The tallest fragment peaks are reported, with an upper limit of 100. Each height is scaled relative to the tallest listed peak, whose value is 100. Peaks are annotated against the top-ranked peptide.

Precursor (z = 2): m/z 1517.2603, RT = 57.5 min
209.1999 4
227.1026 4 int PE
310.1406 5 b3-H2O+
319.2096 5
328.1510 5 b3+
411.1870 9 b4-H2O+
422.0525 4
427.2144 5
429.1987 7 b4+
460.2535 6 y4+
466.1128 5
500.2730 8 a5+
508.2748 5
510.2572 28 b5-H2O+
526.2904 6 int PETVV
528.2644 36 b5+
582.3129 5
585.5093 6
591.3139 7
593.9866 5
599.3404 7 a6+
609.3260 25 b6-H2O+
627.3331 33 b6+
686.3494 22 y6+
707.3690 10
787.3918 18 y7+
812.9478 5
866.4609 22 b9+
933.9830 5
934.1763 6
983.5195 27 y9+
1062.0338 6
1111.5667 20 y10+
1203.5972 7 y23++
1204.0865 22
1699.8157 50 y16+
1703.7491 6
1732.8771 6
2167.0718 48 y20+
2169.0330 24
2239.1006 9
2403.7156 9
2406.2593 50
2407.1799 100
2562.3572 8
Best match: TPETVVPAAPELQPSTSTDQPVTPEPTSR isolated at M+1 (85%)
Modifications: none
Monoisotopic mass: 3031.4986 Da
Explained intensity: 56%
Bond coverage: 11 of 28
Species: Homo sapiens
Measured neutral mass: 3032.506 Da (M+1 peak)

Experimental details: The sample was taken from Homo sapiens. Proteins were digested with trypsin. Peptides were fragmented with HCD.